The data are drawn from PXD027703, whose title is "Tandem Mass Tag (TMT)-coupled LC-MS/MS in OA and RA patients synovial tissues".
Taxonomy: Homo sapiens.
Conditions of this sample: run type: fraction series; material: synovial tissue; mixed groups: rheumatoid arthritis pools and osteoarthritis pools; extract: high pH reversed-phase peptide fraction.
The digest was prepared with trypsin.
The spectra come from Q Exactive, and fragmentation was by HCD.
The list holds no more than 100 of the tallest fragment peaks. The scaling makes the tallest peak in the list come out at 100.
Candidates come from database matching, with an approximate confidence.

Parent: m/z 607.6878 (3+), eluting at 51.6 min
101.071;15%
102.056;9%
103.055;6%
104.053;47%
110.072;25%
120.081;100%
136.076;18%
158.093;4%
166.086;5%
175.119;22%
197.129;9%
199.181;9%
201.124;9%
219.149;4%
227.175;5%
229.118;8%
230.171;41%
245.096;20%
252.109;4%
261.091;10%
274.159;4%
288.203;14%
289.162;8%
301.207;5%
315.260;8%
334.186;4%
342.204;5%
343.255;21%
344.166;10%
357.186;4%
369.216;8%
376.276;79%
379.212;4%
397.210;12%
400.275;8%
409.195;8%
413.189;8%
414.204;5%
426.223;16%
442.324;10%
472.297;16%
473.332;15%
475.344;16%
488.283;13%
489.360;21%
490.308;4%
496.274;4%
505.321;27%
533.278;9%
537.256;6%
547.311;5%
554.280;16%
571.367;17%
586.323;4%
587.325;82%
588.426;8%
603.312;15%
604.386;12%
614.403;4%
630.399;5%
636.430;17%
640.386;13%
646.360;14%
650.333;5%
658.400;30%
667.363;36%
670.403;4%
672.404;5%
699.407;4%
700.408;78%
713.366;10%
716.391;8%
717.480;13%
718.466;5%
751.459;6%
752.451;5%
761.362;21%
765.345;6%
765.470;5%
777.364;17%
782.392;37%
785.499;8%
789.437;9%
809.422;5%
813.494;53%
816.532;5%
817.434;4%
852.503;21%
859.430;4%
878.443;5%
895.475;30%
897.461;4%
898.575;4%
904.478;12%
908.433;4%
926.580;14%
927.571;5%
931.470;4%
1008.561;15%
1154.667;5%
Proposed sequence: [TMT6plex]-LEN[Deamidated]LLLLDLQHNR
Conf.: confident
Next best: -
Elemental formula: C78[13C]4H138N21[15N]O24
Theoretical neutral mass: 1820.0359 Da
Explained intensity: 41%
Backbone bonds with an ion: 12 of 12
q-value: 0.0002
Protein: Prolargin (PRELP, P51888)
Protein positions: 194-206
Fragment ions:
* 101.071 = imm. Q
* 102.056 = imm. E
* 110.072 = imm. H
* 158.093 = y1-NH3+
* 175.119 = y1+
* 230.171 = tag ion
* 289.162 = y2+
* 315.260 = a1+
* 334.186 = y5++
* 342.204 = int. N[Deamidated]LL
* 343.255 = b1+
* 379.212 = int. LQH
* 409.195 = y3-NH3+
* 426.223 = y3+
* 472.297 = b2+
* 496.274 = y8-NH3++
* 537.256 = y4-NH3+
* 554.280 = y4+
* 587.325 = b3+
* 650.333 = y5-NH3+
* 667.363 = y5+
* 700.408 = b4+
* 782.392 = y6+
* 785.499 = a5+
* 813.494 = b5+
* 878.443 = y7-NH3+
* 895.475 = y7+
* 926.580 = b6+
* 1008.561 = y8+